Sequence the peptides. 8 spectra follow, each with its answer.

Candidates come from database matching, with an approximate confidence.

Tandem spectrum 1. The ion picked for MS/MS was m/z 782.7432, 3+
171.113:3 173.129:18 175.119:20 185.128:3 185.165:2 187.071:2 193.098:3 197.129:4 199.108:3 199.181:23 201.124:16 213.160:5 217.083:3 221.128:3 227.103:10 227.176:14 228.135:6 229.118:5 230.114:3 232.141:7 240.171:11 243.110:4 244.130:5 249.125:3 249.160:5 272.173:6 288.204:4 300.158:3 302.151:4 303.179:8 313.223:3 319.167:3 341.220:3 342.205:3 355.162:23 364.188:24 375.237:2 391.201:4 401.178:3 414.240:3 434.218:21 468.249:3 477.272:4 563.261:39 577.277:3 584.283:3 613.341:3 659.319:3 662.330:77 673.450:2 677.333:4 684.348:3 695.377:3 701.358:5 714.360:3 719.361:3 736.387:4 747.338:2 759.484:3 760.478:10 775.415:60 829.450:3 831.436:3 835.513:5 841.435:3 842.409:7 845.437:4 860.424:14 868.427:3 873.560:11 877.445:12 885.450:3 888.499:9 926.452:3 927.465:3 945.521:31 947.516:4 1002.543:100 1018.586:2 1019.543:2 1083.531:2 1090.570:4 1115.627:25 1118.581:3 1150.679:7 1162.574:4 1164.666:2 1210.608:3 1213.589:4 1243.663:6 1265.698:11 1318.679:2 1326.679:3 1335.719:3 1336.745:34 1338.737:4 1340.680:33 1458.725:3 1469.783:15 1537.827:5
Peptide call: SIYINQGTPEQLGGLLVEMAGR, 99%
Fragment assignments: 1002.543 (y10); 662.330 (y6); 775.415 (y7); 563.261 (y5); 945.521 (y9); 1115.627 (y11); 364.188 (b3); 199.181 (internal LL-CO); 355.162 (internal PEQ); 434.218 (y4); 175.119 (y1); 173.129 (a2); 201.124 (b2); 1469.783 (y14); 227.176 (internal LL); 860.424 (b8-NH3); 877.445 (b8); 227.103 (internal PE); 888.499 (y8); 303.179 (y3); 232.141 (y2); 228.135 (internal IN); 701.358 (b6-H2O); 229.118 (internal VE); 213.160 (internal LV); 477.272 (b4); 391.201 (internal YIN); 243.110 (internal NQ); 1213.589 (b11-H2O); 199.108 (internal TP); 468.249 (internal PEQL); 342.205 (internal LVE); 613.341 (y12-H2O++); 1326.679 (b12-H2O); 171.113 (internal LG); 341.220 (internal LGGL); 401.178 (internal NQGT); 1458.725 (b14); 185.165 (internal LV-CO)

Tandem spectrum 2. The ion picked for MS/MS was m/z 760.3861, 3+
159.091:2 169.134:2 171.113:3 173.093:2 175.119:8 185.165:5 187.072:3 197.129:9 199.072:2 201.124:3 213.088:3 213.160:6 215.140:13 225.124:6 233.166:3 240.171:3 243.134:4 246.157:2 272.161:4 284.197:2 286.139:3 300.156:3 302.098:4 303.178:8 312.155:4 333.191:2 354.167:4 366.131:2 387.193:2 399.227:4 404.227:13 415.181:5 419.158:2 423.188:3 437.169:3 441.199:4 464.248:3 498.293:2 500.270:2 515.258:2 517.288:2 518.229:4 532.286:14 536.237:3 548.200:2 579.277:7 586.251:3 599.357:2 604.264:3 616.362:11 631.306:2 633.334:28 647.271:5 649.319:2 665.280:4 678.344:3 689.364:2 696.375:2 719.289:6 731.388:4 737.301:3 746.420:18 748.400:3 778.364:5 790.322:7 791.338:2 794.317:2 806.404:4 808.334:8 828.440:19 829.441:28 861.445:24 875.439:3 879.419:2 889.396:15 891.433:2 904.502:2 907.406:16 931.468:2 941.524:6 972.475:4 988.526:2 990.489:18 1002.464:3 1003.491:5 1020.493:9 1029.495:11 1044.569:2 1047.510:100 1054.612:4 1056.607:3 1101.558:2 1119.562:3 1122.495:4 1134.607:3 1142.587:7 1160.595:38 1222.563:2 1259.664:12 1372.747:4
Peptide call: EIESYDAVLVLGEDLTQTGAR, 99%
Fragment assignments: 1047.510 (y10); 1160.595 (y11); 829.441 (y16++); 633.334 (y6); 861.445 (y8); 746.420 (y7); 990.489 (y9); 907.406 (b8); 889.396 (b8-H2O); 532.286 (y5); 404.227 (y4); 215.140 (a2); 1259.664 (y12); 1029.495 (y10-H2O); 1020.493 (b9); 808.334 (b7); 175.119 (y1); 303.178 (y3); 790.322 (b7-H2O); 1142.587 (y11-H2O); 213.160 (internal VL); 225.124 (b2-H2O); 719.289 (b6-H2O); 415.181 (internal LGED); 185.165 (internal VL-CO); 972.475 (y9-H2O); 1372.747 (y13); 354.167 (b3-H2O); 302.098 (internal GED); 399.227 (internal DAVL); 441.199 (b4-H2O); 243.134 (b2); 286.139 (internal DAV); 300.156 (internal LGE); 187.072 (internal DA); 737.301 (b6); 1119.562 (b10); 604.264 (b5-H2O); 171.113 (internal AV); 437.169 (internal SYDA); 515.258 (y5-NH3); 246.157 (y2); 284.197 (internal AVL); 1101.558 (b10-H2O); 366.131 (internal SYD)

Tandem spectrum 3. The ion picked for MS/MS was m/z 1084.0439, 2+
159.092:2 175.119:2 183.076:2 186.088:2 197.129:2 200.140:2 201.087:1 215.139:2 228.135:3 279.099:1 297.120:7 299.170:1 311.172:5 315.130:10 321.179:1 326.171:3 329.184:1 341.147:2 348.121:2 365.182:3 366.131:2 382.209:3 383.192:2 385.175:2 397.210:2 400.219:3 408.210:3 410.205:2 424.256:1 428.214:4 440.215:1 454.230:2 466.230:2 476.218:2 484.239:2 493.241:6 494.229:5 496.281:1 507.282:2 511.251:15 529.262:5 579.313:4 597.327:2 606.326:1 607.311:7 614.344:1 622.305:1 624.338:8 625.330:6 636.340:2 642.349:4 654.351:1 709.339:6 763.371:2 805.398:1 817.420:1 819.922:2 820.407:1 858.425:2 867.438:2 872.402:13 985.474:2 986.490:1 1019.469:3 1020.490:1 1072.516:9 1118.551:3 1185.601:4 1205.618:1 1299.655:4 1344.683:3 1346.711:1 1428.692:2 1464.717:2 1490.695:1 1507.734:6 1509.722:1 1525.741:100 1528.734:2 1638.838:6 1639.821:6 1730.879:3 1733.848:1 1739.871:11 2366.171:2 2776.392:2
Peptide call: EANLTLPENLSIYSDVSSSK, 99%
Fragment assignments: 1525.741 (y14); 511.251 (b5-H2O); 872.402 (y8); 1739.871 (y16); 315.130 (b3); 1072.516 (y10); 624.338 (b6-H2O); 297.120 (b3-H2O); 1507.734 (y14-H2O); 1638.838 (y15); 709.339 (y7); 311.172 (internal NLT-H2O); 529.262 (b5); 642.349 (b6); 1299.655 (y12); 1185.601 (y11); 428.214 (b4); 228.135 (internal NL); 400.219 (a4); 408.210 (y4); 507.282 (y5); 985.474 (y9); 454.230 (internal LPEN); 763.371 (y14++); 197.129 (internal LT-H2O); 366.131 (internal YSD); 1428.692 (y13); 186.088 (internal AN); 348.121 (internal YSD-H2O); 819.922 (y15++); 200.140 (internal NL-CO); 410.205 (b4-H2O); 215.139 (internal LT); 341.147 (internal PEN); 183.076 (b2-H2O); 201.087 (b2); 299.170 (internal ANL); 654.351 (internal PENLSI); 622.305 (y6); 329.184 (internal NLT); 321.179 (y3)

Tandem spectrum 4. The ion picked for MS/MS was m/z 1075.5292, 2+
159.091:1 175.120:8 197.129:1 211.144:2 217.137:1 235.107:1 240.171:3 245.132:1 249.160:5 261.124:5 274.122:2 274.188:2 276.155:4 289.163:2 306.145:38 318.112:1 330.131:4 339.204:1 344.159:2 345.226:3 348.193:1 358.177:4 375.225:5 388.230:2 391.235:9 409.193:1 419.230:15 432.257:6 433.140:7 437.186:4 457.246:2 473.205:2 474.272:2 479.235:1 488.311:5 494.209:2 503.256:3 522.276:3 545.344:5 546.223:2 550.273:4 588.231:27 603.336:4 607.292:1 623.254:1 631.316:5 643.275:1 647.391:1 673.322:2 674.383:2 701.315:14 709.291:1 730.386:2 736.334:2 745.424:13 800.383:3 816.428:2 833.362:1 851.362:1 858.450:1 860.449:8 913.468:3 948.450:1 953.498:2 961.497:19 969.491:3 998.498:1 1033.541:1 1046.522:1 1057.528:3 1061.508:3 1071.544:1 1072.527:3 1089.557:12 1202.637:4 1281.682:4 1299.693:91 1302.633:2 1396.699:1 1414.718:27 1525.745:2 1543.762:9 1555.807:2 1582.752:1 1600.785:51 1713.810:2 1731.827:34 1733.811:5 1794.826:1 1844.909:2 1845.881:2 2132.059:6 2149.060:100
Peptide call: AAYIMGEDPLQTDAELSAVR, 99%
Fragment assignments: 1299.693 (y12); 1600.785 (y15); 306.145 (b3); 1731.827 (y16); 1414.718 (y13); 961.497 (y9); 419.230 (b4); 745.424 (y7); 1089.557 (y10); 391.235 (a4); 1543.762 (y14); 175.120 (y1); 860.449 (y8); 433.140 (internal MGED); 432.257 (y4); 545.344 (y5); 550.273 (b5); 1281.682 (y12-H2O); 1202.637 (y11); 1061.508 (b10); 1072.527 (y10-NH3); 345.226 (y3); 522.276 (a5); 1844.909 (y17); 674.383 (y6); 1525.745 (y14-H2O); 274.188 (y2); 736.334 (b7); 1713.810 (y16-H2O); 211.144 (internal PL); 607.292 (b6); 245.132 (internal IM); 318.112 (internal MGE); 479.235 (internal AYIM); 1396.699 (y13-H2O); 851.362 (b8); 339.204 (internal PLQ); 348.193 (internal AYI); 217.137 (internal IM-CO); 1071.544 (y10-H2O); 235.107 (internal AY)

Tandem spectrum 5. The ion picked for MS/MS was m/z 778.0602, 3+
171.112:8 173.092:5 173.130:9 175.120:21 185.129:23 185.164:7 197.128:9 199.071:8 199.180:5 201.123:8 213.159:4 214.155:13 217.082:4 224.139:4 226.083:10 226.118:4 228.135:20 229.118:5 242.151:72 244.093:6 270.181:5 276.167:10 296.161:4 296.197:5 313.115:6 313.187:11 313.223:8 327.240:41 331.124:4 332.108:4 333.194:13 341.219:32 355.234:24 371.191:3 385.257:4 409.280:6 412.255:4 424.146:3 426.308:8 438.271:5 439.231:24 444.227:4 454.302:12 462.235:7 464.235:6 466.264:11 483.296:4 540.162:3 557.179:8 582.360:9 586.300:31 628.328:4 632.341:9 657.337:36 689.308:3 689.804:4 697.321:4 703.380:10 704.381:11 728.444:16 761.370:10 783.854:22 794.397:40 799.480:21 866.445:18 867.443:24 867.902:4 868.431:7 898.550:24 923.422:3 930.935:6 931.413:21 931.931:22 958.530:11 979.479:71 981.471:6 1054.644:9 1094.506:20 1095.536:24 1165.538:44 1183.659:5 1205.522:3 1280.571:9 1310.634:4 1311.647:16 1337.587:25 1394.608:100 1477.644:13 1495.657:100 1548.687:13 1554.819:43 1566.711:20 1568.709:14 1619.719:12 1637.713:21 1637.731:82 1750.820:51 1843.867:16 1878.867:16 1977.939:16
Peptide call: LAGLVQLAATGGDADGQHAFYTR, 99%
Fragment assignments: 1394.608 (y13); 1495.657 (y14); 1637.731 (y16); 242.151 (b3); 979.479 (y8); 1750.820 (y17); 1165.538 (y10); 327.240 (a4); 794.397 (y6); 657.337 (y5); 341.219 (internal LVQ); 586.300 (y4); 1337.587 (y12); 439.231 (y3); 355.234 (b4); 185.129 (b2); 783.854 (y15++); 175.120 (y1); 1566.711 (y15); 228.135 (internal VQ); 1094.506 (y9); 1977.939 (y19); 1878.867 (y18); 214.155 (a3); 1548.687 (y15-H2O); 1477.644 (y14-H2O); 1619.719 (y16-H2O); 454.302 (b5); 313.187 (internal QLA); 276.167 (y2); 582.360 (b6); 1280.571 (y11); 426.308 (a5); 171.112 (internal GL); 185.164 (internal LV-CO); 930.935 (y18-H2O++); 244.093 (internal GDA); 173.092 (internal AT); 270.181 (internal GLV); 213.159 (internal LV); 331.124 (internal TGGD); 412.255 (internal VQLA); 224.139 (b3-H2O)

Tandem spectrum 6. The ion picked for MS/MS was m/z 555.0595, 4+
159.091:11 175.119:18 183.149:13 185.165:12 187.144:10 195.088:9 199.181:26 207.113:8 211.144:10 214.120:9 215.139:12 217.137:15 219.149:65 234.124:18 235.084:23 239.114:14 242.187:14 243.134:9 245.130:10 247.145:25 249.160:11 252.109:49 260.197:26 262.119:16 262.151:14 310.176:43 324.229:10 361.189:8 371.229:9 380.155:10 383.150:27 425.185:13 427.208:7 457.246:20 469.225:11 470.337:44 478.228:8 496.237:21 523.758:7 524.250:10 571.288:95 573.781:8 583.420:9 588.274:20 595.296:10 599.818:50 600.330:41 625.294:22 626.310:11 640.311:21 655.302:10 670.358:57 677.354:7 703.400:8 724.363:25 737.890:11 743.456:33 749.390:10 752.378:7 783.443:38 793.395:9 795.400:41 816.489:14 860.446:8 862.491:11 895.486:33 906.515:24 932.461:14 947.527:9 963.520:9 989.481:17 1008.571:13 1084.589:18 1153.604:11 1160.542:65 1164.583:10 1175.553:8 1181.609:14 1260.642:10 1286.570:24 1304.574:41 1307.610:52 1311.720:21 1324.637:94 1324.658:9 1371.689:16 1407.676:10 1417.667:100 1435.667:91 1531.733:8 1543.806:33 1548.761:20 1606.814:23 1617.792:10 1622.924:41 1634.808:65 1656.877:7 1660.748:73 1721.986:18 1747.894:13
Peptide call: NHMLVGGVRPHLYC(cam)LPILK, 99%
Fragment assignments: 1634.808 (b14); 599.818 (b11++); 252.109 (b2); 470.337 (y4); 1622.924 (y14); 783.443 (y13++); 743.456 (y6); 383.150 (b3); 260.197 (y2); 906.515 (y7); 1606.814 (a14); 235.084 (b2-NH3); 1311.720 (b12); 496.237 (b4); 1721.986 (y15); 242.187 (y2-H2O); 1181.609 (b11-NH3); 1747.894 (b15); 737.890 (b13++); 1617.792 (b14-NH3); 187.144 (y3++); 324.229 (internal LPI); 595.296 (b5); 214.120 (internal VGG); 583.420 (y5); 478.228 (b4-H2O)

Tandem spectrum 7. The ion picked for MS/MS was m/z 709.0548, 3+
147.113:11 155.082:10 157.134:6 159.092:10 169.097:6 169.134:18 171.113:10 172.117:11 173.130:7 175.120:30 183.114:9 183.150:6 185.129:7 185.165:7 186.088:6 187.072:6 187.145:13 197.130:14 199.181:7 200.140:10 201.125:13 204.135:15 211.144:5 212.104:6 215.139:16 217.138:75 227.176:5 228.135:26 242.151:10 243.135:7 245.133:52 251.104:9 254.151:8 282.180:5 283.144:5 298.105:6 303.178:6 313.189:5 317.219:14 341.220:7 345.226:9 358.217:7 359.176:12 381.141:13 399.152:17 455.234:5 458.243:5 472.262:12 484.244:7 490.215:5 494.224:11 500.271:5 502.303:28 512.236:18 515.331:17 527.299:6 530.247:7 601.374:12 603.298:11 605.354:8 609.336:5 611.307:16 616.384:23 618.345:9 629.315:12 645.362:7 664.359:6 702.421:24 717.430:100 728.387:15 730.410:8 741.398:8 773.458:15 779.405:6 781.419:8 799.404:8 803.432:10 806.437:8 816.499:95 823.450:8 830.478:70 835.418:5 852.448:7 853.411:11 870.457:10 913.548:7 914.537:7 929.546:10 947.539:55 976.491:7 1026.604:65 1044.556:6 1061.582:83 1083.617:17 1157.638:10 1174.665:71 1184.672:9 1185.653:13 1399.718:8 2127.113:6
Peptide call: EGETLVVAAATGPVGATVGQIGK, 99%
Fragment assignments: 830.478 (y9); 1026.604 (y11); 502.303 (y5); 228.135 (internal VGA); 702.421 (y7); 512.236 (b5-H2O); 399.152 (b4-H2O); 1083.617 (y12); 611.307 (b6-H2O); 773.458 (y8); 728.387 (b7); 204.135 (y2); 317.219 (y3); 601.374 (y6); 629.315 (b6); 147.113 (y1); 929.546 (y10); 870.457 (b9); 242.151 (internal VAA); 1184.672 (y13); 254.151 (internal GPV); 781.419 (b8-H2O); 530.247 (b5); 341.220 (internal VVAA); 852.448 (b9-H2O); 243.135 (y5-NH3++); 298.105 (b3-H2O); 187.072 (b2); 313.189 (internal VAAA)

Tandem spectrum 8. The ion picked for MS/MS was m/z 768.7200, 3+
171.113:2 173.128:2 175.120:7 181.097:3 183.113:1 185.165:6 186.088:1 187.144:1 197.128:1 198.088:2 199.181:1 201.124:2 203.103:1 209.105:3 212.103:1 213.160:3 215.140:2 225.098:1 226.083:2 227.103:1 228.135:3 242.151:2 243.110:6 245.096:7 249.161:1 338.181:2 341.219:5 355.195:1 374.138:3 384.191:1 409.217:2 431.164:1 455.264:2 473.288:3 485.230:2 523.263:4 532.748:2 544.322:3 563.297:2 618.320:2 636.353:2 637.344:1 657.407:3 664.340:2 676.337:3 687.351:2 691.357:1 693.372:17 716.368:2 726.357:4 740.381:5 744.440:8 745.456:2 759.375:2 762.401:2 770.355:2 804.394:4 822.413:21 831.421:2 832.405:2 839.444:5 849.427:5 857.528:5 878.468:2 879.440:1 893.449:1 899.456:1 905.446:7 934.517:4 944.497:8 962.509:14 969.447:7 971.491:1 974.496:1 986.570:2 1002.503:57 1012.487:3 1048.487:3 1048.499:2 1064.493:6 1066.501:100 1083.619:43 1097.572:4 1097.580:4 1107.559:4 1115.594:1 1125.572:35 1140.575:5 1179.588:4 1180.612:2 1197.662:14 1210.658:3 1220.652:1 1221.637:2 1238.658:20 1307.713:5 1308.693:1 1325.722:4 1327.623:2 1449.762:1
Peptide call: LNATPHGASLYLPM(ox)EGLNAYR, 99%
Fragment assignments: 1066.501 (y9); 1002.503 (y9-CH4SO); 1125.572 (b11); 822.413 (y7); 1238.658 (b12); 693.372 (y6); 962.509 (b10); 944.497 (b10-H2O); 245.096 (internal PM(ox)); 969.447 (y8); 905.446 (y8-CH4SO); 175.120 (y1); 849.427 (b9); 523.263 (y4); 804.394 (y7-H2O); 1107.559 (b11-H2O); 1179.588 (y10); 934.517 (a10); 1097.580 (a11); 676.337 (y6-NH3); 1210.658 (a12); 1048.487 (y9-H2O); 374.138 (internal PM(ox)E); 228.135 (b2); 409.217 (y3); 831.421 (b9-H2O); 338.181 (y2); 636.353 (y5); 563.297 (b11++); 762.401 (b8); 201.124 (internal SL); 1221.637 (b12-NH3); 485.230 (y8++); 171.113 (internal GL); 832.405 (b9-NH3); 173.128 (internal SL-CO); 691.357 (b7); 431.164 (internal PM(ox)EG); 186.088 (internal NA); 183.113 (internal SL-H2O); 384.191 (internal NATP); 1220.652 (b12-H2O); 1115.594 (y10-CH4SO)

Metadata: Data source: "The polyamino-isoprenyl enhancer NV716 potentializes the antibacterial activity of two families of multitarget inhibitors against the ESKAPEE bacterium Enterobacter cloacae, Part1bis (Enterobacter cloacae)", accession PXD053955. Sample: Enterobacter cloacae. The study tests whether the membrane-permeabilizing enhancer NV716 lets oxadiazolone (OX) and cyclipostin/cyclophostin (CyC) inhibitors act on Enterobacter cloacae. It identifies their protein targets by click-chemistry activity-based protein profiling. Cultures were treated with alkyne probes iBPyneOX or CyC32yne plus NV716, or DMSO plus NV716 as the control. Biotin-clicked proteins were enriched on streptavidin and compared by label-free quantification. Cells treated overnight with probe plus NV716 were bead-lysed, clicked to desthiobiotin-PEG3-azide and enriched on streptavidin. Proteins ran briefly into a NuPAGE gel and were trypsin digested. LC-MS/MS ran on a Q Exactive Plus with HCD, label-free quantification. The digesting enzyme was trypsin. Analysis was carried out on Q Exactive Plus. Where isotope peaks gave a fragment's charge, it was converted to its singly charged m/z.